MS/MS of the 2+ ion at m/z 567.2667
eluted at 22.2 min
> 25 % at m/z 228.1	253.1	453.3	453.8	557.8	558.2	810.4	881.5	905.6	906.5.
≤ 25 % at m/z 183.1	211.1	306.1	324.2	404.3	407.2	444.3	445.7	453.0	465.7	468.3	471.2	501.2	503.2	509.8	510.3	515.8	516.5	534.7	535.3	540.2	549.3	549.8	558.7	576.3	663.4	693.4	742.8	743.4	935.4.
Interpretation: DHAFSTATGAR
ID confidence: very high
Formula: C47H72N16O17
Theoretical neutral mass: 1132.5261 Da
Explained intensity: 43%
Cleavages seen: 6 of 10
Organism: Prymnesium parvum
Interpreted peaks: 228.1 [y2-H2O] | 253.1 [b2] | 306.1 [b3-H2O] | 324.2 [b3] | 404.3 [y4] | 407.2 [b8-H2O^2] | 453.3 [b4-H2O] | 471.2 [b4] | 509.8 [y10^2] | 540.2 [b5-H2O] | 576.3 [y6] | 663.4 [y7] | 810.4 [y8] | 881.5 [y9]

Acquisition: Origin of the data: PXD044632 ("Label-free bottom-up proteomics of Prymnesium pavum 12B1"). Taxon: Prymnesium parvum. Recorded for this sample: strain: 12B1; material: lyophilized cell pellet; extract: tryptic peptides (urea/SDS lysate). Enzyme used for proteolysis: trypsin. Note that the data were acquired on Orbitrap Fusion with CID fragmentation. Fragment masses are of low resolution, good to about 0.5 m/z.